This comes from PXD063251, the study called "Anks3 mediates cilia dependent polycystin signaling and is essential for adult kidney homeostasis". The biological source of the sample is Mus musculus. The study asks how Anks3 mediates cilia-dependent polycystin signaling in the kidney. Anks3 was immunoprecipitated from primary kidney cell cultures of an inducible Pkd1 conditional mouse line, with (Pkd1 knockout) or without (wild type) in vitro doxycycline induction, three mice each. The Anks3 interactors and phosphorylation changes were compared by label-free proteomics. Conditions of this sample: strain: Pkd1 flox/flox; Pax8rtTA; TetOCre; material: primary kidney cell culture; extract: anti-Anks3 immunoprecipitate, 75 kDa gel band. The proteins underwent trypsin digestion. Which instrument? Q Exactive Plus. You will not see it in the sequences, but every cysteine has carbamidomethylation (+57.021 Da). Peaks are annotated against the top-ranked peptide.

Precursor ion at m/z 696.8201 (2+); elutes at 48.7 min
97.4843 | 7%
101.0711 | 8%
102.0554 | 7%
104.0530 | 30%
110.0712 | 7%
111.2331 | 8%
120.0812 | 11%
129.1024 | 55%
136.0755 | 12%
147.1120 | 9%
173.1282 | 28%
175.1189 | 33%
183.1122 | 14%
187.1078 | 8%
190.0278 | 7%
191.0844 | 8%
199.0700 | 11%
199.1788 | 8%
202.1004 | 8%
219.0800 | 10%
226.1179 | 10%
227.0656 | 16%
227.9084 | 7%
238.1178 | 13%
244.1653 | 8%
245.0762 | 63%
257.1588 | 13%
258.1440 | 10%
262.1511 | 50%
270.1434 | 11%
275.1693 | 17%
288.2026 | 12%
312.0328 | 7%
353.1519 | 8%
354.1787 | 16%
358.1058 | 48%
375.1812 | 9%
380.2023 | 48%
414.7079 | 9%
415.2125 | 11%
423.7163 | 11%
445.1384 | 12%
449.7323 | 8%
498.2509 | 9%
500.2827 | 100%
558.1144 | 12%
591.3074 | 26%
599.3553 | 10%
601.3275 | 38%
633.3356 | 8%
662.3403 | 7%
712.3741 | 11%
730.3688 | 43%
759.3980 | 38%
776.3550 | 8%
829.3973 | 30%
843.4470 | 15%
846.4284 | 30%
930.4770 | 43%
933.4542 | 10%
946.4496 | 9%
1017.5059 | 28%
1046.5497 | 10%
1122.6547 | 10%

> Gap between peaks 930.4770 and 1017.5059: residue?
The gap is 87.0289, which matches serine (S), residue mass 87.0320.

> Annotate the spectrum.
147.1120 [y1], 275.1693 [y2], 500.2827 [y4], 601.3275 [y5], 730.3688 [y6], 843.4470 [y7], 930.4770 [y8], 1017.5059 [y9], 245.0762 [b2], 129.1024 [y1-H2O], 257.1588 [y2-H2O], 258.1440 [y2-NH3], 227.0656 [b2-H2O], 358.1058 [b3-H2O], 445.1384 [b4-H2O], 102.0554 [a1], 191.0844 [internal-MS-CO], 219.0800 [internal-MS], 226.1179 [internal-PQ], 101.0711 [Q immonium], 104.0530 [M immonium]

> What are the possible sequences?
EDMSSIETPQQK (prob. 0.99)